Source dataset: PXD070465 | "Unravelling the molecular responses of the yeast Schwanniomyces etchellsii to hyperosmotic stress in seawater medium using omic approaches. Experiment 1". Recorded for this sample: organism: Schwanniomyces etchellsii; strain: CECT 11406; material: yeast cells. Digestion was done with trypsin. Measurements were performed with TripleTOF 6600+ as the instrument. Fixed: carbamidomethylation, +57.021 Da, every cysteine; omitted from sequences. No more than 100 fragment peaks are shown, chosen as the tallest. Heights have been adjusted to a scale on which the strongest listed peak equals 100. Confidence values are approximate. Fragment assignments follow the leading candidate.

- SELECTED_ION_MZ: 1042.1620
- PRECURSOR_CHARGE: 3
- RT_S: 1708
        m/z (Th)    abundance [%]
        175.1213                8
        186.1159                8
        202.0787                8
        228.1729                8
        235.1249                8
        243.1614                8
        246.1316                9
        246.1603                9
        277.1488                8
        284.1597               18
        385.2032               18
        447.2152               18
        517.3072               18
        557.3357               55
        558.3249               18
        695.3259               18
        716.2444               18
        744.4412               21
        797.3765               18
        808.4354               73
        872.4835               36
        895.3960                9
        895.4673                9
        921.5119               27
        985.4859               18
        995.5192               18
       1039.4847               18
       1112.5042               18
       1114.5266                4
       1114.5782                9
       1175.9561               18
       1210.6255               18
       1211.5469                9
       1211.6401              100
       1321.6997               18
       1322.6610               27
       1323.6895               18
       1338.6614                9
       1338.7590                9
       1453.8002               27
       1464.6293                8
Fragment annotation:
175.1213 → y1
246.1603 → y2
517.3072 → y5
695.3259 → b6
808.4354 → y8
921.5119 → y9
1039.4847 → b10
Match: HLNICGTVGSIDNDM(ox)ATTDATIGAYSALAR (0.60)
Measured neutral mass: 3123.464 Da